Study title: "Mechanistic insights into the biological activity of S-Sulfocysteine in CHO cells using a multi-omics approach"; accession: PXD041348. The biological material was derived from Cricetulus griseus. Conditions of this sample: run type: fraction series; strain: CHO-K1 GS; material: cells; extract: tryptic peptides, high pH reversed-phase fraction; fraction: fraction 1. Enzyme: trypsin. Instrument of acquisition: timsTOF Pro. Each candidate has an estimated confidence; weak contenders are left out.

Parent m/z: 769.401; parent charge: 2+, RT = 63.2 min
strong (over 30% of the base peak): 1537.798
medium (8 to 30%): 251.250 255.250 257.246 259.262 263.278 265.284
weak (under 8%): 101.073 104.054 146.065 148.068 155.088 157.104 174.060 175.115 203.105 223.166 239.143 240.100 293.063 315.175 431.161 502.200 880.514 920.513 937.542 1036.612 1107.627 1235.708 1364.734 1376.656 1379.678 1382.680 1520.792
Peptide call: (ac)-MEQAVGGESK(tmtpro)R [0.90]
PTMs: acetylation on the N-terminus and a TMTpro tag on K10; Formula: C57[13C]7H109N17[15N]2O22S; Explained intensity: 47%; Neutral mass: 1536.787 Da
Peak assignments:
y5 880.514
y6 937.542
y7 1036.612
y8 1107.627
y9 1235.708
y10 1364.734
b1 174.060
b3 431.161
b4 502.200
y6-NH3 920.513
a1 146.065
precursor 1537.798
immonium M 104.054